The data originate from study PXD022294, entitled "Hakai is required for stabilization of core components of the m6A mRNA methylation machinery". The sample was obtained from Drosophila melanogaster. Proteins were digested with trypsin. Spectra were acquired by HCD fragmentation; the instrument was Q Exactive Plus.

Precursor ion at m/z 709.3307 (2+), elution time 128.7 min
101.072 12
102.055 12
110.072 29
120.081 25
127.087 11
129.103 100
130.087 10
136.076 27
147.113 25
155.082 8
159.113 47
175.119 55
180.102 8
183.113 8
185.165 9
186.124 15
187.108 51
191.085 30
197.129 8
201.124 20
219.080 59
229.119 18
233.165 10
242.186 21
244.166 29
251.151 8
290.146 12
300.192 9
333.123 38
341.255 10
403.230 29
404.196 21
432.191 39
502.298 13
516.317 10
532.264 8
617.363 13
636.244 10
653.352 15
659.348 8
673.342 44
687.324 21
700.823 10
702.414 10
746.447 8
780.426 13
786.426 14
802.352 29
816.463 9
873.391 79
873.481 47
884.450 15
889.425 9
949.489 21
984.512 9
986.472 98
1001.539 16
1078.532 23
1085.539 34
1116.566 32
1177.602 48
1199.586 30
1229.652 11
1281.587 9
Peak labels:
- 155.082: b2-CH4SO
- 175.119: y1
- 191.085: a2
- 219.080: b2
- 333.123: b3
- 404.196: a4
- 432.191: b4
- 687.324: y5
- 700.823: p-NH3++
- 802.352: y6
- 873.391: y7
- 986.472: y8
- 1085.539: y9
- 1199.586: y10
Sequence: M(ox)ANVLADC(nem)NGLR, 0.99
Monoisotopic mass: 1416.6490 Da; Mass error: -1.5 ppm; Matched intensity: 36%; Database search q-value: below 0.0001; Protein's organism: Drosophila melanogaster; Neutral mass: 1416.647 Da; Order not fixed by the main ion series: M1-A2, C8-L11
Probably co-isolated: SVLDQGNSLVLDR (2+, m/z 708.38): b2 187.108, y2 290.146, b3 300.192, y3 403.230, y4 502.298, y6 702.414, y7 816.463, y8 873.481, y9 1001.539, y10 1116.566, y11 1229.652